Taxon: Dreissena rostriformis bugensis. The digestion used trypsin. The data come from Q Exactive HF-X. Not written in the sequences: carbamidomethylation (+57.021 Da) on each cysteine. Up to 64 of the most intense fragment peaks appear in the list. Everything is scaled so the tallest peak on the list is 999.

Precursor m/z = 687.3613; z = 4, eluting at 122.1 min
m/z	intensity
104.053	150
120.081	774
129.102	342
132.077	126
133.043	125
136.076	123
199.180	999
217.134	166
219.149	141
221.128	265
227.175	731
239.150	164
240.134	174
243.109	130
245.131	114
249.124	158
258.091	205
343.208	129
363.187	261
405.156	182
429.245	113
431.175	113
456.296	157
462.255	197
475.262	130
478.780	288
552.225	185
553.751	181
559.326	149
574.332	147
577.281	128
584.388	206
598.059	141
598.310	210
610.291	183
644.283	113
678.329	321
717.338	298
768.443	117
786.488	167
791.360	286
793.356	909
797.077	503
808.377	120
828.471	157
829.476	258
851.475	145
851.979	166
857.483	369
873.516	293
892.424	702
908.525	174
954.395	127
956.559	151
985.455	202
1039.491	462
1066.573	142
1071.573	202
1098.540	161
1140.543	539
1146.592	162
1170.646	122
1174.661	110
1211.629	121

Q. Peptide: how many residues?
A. It has 24 residues.

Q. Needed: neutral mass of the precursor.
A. Multiplying (m/z − 1.00728) by 4 gives a neutral mass of 2745.416 Da.

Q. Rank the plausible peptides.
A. LIMPCLDSDRIYVVDVGTDKLAPR
Match confidence: confident

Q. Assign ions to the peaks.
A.
y3 +APR 343.208
y4 +L 456.296
y5 +K 584.388
y8 +GTD 857.483
y8++ 429.245
y9 +V 956.559
y9++ 478.780
y10 +D 1071.573
y11 +V 1170.646
y19++ 1066.573
y20++ +C 1146.592
y21+++ +P 797.077
y21++++ 598.059
b2 +LI 227.175
a2 199.180
internal-LDSD 431.175
immonium M 104.053
immonium C(cam) 133.043
immonium Y 136.076
y21++++ M+1 598.310